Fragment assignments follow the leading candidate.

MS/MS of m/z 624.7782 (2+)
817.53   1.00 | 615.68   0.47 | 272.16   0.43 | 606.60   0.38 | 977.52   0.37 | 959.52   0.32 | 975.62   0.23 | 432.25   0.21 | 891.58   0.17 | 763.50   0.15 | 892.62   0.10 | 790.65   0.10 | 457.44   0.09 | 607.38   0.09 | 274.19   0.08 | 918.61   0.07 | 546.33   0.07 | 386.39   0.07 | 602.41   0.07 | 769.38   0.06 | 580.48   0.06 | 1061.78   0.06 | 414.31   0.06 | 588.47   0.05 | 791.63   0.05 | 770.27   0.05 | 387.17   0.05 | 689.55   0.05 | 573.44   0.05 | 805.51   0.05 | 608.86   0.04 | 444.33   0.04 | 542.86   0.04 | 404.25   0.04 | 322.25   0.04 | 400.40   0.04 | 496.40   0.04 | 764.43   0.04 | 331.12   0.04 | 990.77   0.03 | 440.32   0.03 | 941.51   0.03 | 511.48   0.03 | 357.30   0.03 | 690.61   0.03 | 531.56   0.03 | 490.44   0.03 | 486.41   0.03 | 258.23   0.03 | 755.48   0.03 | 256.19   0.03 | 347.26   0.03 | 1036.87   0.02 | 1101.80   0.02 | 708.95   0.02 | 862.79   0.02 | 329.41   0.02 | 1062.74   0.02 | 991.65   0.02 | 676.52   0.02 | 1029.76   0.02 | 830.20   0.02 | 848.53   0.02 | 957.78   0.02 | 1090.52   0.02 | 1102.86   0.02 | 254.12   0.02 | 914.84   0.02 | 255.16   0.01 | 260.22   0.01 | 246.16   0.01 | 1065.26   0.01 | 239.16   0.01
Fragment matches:
y2+ +PR 272.16
y4+ +GD 444.33
y5+ +E 573.44
y7+ +PF 817.53
y8+ +T 918.61
y9+ +G 975.62
b2+ +(cam)-TD 274.19
b4+ +GT 432.25
b7+ +PFE 805.51
b9+ +GD 977.52
b2-H2O+ 256.19
b4-H2O+ 414.31
b9-H2O+ 959.52
a4+ 404.25
p-H2O++ 615.68
Best hit: (cam)-TDGTPFEGDPR (good)
Formula: C52H77N15O21; Theoretical neutral mass: 1247.5418 Da; Cleavages seen: 6 of 10; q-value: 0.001

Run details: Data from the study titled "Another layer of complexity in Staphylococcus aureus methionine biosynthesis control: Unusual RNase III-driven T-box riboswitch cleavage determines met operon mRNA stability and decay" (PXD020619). The sample material stems from Staphylococcus aureus subsp. aureus str. Newman. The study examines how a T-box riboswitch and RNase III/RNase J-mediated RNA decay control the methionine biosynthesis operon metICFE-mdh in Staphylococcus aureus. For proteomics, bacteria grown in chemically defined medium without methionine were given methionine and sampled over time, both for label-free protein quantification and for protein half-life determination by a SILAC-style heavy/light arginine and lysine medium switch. Experimental condition: strain: Newman; material: cells; medium: chemically defined medium without methionine; treatment: methionine addition after methionine deprivation; dose: 10 mM methionine. Digested with trypsin. The fragment scans are low resolution (about ±0.5 m/z).